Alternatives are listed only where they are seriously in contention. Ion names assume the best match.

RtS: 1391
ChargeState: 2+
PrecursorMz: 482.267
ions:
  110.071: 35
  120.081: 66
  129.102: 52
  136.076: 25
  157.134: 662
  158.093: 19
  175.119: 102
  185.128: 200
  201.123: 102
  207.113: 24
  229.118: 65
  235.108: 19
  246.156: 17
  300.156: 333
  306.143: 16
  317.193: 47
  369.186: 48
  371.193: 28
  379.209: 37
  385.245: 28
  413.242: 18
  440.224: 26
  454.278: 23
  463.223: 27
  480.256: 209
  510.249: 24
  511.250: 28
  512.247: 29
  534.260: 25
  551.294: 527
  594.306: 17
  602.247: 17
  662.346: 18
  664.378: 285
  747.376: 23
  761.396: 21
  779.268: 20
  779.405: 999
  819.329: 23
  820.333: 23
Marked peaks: y(1) +R (175.119) | y(2) +A (246.156) | y(3) +A (317.193) | y(4) +Y (480.256) | y(5) +A (551.294) | y(6) +I (664.378) | y(7) +D (779.405) | b(2) +AI (185.128) | b(3) +D (300.156) | b(4) +I (413.242) | y(1)-NH3 (158.093) | y(7)-H2O (761.396) | a(2) (157.134) | a(4) (385.245) | ID-CO internal (201.123) | AY-CO internal (207.113) | ID internal (229.118) | AY internal (235.108) | AYA internal (306.143) | Imm-Y (136.076)
Assignment: AIDIAYAAR
Match confidence: confident, 99%
Formula: C43H70N12O13; Matched intensity: 86%; Bond coverage: 7 of 8; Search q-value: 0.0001; Source protein: 4-hydroxy-3-methylbut-2-enyl diphosphate reductase (ispH, B2UM22); Location: 67-75; Organism: Akkermansia muciniphila; Residues whose order the peaks leave open: A1-I2

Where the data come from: Species of origin: Akkermansia muciniphila ATCC BAA-835. The sample: strain: MucT (ATCC BAA-835); material: cells; medium: basal medium; treatment: vehicle control; time: 12 h. Cleavage enzyme: trypsin. The spectra come from Orbitrap Exploris 480, and fragmentation was by HCD.